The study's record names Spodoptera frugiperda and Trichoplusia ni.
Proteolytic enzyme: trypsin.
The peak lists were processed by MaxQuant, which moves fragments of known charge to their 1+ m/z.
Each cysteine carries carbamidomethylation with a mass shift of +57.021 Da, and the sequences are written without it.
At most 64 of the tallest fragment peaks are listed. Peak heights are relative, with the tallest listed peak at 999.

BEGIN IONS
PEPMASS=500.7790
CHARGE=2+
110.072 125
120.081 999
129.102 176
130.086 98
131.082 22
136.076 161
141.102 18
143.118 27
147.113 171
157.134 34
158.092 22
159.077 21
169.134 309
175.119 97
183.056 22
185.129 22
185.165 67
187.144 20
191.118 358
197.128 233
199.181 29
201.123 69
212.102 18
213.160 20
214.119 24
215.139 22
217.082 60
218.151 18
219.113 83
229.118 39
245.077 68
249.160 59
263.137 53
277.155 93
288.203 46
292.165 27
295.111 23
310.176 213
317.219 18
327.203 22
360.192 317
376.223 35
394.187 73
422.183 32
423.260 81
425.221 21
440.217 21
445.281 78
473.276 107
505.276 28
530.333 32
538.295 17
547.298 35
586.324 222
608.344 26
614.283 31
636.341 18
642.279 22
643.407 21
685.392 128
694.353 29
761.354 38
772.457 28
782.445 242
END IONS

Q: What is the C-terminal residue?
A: Lysine, K.

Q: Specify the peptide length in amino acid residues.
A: 8 residues long.

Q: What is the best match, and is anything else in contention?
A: {"FAPVYLYK": 0.99}

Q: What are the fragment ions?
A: y1 = 147.113, y2 = 310.176, y3 = 423.260, y4 = 586.324, y5 = 685.392, y6 = 782.445, b2 = 219.113, y1-H2O = 129.102, y1-NH3 = 130.086, y2-H2O = 292.165, a2 = 191.118, internal PV-CO = 169.134, internal PV = 197.128, internal YL-CO = 249.160, internal VY = 263.137, internal YL = 277.155, internal PVY = 360.192, internal VYL = 376.223, internal YLY = 440.217, internal PVYL = 473.276, internal PVYLY = 636.341, immonium F = 120.081, immonium Y = 136.076